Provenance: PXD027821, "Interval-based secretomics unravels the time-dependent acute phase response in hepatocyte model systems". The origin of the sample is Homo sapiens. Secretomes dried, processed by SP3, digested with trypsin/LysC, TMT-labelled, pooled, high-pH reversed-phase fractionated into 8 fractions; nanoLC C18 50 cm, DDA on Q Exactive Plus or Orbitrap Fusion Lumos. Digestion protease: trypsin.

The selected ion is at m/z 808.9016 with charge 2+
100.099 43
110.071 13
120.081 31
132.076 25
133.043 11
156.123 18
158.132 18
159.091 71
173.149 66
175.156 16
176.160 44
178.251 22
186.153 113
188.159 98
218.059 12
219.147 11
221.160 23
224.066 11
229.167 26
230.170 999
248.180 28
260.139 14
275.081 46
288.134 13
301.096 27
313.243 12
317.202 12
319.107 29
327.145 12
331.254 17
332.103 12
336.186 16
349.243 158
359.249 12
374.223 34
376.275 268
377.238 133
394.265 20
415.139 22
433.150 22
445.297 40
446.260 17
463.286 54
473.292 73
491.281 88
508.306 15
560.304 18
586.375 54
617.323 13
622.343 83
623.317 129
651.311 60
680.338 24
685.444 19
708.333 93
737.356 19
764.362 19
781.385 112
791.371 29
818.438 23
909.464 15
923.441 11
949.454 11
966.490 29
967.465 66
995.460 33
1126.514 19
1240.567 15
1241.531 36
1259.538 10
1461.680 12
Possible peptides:
  (+229.16)-FNC(+57.02)GTWMDK(+229.16) (confidence 99%)
Modifications: a TMT 6/10/11-plex tag on the N-terminus, carbamidomethylation on C3 and a TMT 6/10/11-plex tag on K9
Elemental formula: C66[13C]8H111N15[15N]2O19S2
Error: -0.4 ppm
Bond coverage: 6 of 8
Order not fixed by the main ion series: T5-W6, M7-D8
What each peak is: [(120.081, "imm. F"), (133.043, "imm. C(cam)"), (159.091, "imm. W"), (230.170, "cleaved tag"), (301.096, "C(+57.02)GT-H2O internal"), (319.107, "C(+57.02)GT internal"), (332.103, "NC(+57.02)G internal"), (349.243, "a1"), (359.249, "y1-NH3"), (376.275, "y1"), (377.238, "b1"), (433.150, "NC(+57.02)GT internal"), (463.286, "a2"), (473.292, "y2-H2O"), (491.281, "b2"), (622.343, "y3"), (623.317, "a3"), (651.311, "b3"), (680.338, "a4"), (708.333, "b4"), (791.371, "b5-H2O"), (909.464, "y5"), (966.490, "y6"), (967.465, "a6"), (995.460, "b6"), (1240.567, "y8"), (1241.531, "b8")]